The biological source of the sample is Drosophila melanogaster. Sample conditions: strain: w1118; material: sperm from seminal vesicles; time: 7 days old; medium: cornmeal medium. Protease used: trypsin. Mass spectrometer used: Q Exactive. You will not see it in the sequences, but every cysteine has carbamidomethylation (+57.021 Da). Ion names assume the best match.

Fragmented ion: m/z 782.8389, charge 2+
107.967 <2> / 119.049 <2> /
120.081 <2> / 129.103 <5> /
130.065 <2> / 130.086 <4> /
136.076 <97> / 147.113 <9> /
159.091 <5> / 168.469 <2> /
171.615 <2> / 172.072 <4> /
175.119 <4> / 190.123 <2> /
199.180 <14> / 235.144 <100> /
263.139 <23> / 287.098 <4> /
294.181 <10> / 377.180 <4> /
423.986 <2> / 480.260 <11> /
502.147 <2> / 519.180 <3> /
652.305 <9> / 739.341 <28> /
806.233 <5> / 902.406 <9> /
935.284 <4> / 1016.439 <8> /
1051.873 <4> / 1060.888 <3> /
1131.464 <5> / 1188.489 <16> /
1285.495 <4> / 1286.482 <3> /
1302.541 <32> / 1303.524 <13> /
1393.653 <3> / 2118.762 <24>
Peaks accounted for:
m/z 120.08: imm. F
m/z 129.10: y1-H2O+
m/z 130.09: y1-NH3+
m/z 136.08: imm. Y
m/z 147.11: y1+
m/z 159.09: imm. W
m/z 172.07: internal NG
m/z 235.14: a2+
m/z 263.14: b2+
m/z 287.10: internal NGD
m/z 294.18: y2+
m/z 377.18: b3+
m/z 480.26: y3+
m/z 652.31: y5+
m/z 739.34: y6+
m/z 902.41: y7+
m/z 1016.44: y8+
m/z 1131.46: y9+
m/z 1188.49: y10+
m/z 1285.50: y11-NH3+
m/z 1302.54: y11+
Peptide call: YVNGDNYSGDWFK
Posterior probability: 0.99
Next best: n/a
Explained intensity: 81%; Cleavages seen: 10 of 12; Protein match: AT19426p (Rsph1, Q9VK29); Residues: 114-126; Precursor neutral mass: 1563.663 Da; Residues the ladder does not order: Y1-V2, G9-D10